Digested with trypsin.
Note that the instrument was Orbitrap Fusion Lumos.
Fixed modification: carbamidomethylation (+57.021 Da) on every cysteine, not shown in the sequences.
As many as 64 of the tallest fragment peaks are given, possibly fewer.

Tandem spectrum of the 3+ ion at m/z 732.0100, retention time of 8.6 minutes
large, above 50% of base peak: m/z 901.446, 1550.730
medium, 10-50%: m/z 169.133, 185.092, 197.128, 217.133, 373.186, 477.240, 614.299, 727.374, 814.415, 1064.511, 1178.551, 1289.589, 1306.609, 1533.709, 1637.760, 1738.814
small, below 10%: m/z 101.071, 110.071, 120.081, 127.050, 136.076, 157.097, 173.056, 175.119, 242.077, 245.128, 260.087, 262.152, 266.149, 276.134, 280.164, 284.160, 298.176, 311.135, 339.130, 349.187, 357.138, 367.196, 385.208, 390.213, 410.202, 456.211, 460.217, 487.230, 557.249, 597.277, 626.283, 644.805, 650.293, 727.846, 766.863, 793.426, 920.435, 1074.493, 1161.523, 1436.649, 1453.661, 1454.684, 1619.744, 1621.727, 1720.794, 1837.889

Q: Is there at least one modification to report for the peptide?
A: Nope.

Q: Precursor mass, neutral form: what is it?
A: First m/z − 1.00728, then × 3: 2193.008 Da.

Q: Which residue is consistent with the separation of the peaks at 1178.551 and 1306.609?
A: Here the gap is 128.058, a match for glutamine (Q) with its residue mass of 128.059.

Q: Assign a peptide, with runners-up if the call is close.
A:
1) GDSPVTSPFQNYSSIHSQSR, almost certain

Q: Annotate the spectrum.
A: 101.071 (imm. Q), 110.071 (imm. H), 120.081 (imm. F), 136.076 (imm. Y), 157.097 (int SP-CO), 169.133 (int PV-CO), 173.056 (b2), 175.119 (y1), 185.092 (int SP), 197.128 (int PV), 217.133 (int PF-CO), 242.077 (b3-H2O), 245.128 (int PF), 260.087 (b3), 262.152 (y2), 266.149 (int SPV-H2O), 276.134 (int FQ), 280.164 (int PVT-H2O), 284.160 (int SPV), 298.176 (int PVT), 339.130 (b4-H2O), 357.138 (b4), 373.186 (y3-NH3), 385.208 (int SPVT), 390.213 (y3), 456.211 (b5), 460.217 (y4-NH3), 477.240 (y4), 487.230 (int PFQN), 597.277 (y5-NH3), 614.299 (y5), 626.283 (b7-H2O), 644.805 (y11-H2O^2+), 650.293 (int PFQNY), 766.863 (y13-H2O^2+), 814.415 (y7), 901.446 (y8), 1064.511 (y9), 1161.523 (y10-NH3), 1178.551 (y10), 1289.589 (y11-NH3), 1306.609 (y11), 1436.649 (y12-NH3), 1533.709 (y13-NH3), 1550.730 (y13), 1619.744 (y14-H2O), 1637.760 (y14), 1720.794 (y15-H2O), 1738.814 (y15), 1837.889 (y16)

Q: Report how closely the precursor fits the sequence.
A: The m/z calculates to 732.0102, so the error is -0.2 ppm.

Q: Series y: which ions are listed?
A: y1, y2, y3, y4, y5, y7, y8, y9, y10, y11, y13, y14, y15 and y16.

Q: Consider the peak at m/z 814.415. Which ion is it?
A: m/z 814.415 is identified as y7, representing the last 7 residues (SIHSQSR), charge 1+.

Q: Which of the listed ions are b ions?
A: b2, b3, b4 and b5.